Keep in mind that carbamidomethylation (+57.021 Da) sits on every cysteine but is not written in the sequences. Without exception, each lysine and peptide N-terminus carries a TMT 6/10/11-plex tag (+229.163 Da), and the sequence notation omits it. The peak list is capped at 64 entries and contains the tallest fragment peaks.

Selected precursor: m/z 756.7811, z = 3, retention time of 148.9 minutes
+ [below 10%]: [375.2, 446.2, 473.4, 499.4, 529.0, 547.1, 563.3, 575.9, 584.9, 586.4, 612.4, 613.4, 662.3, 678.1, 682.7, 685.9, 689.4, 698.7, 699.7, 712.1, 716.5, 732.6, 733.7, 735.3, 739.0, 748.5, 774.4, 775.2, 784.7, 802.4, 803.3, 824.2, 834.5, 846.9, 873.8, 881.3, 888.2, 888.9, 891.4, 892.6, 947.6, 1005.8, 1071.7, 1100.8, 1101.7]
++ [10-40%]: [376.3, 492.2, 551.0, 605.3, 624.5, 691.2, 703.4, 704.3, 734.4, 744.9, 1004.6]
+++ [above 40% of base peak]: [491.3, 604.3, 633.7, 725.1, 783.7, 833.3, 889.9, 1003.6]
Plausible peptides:
1. LGVIFEDPPPTAVVIDK (confidence 99%)
Precursor mass error: +1.4 ppm; From protein: Sentrin-specific protease 2 (PAPYR_9456, A0ABQ8U8B2); Protein's organism: Paratrimastix pyriformis; Neutral mass: 2267.321 Da; Residues the ladder does not order: L1-V3, F5-E6, P10-A12
What each peak is: {"833.3": "b14^2", "633.7": "y10^2", "889.9": "b15^2", "604.3": "y3", "783.7": "b13^2", "725.1": "b12-18^2", "1003.6": "b7", "491.3": "y2", "703.4": "y4", "376.3": "y1", "605.3": "y3 isotope", "624.5": "y10-18^2", "492.2": "y2 isotope", "551.0": "b8^2", "691.2": "y11^2", "733.7": "b12^2", "584.9": "y9^2", "802.4": "y5", "612.4": "b4", "803.3": "y5 isotope", "1071.7": "y8", "499.4": "b3"}

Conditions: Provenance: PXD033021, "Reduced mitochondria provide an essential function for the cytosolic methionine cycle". The origin of the sample is Paratrimastix pyriformis. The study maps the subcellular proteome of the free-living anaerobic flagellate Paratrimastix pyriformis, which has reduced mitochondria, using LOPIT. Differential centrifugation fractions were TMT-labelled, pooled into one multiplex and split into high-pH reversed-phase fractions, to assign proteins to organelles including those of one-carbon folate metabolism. Experimental condition: material: cells; tmt channels: differential centrifugation subcellular fractions (LOPIT). Peptides were generated by digestion with trypsin. Instrument used: Orbitrap Fusion. Fragmentation used: CID. Low-resolution MS/MS; allow 0.5 m/z on fragment masses.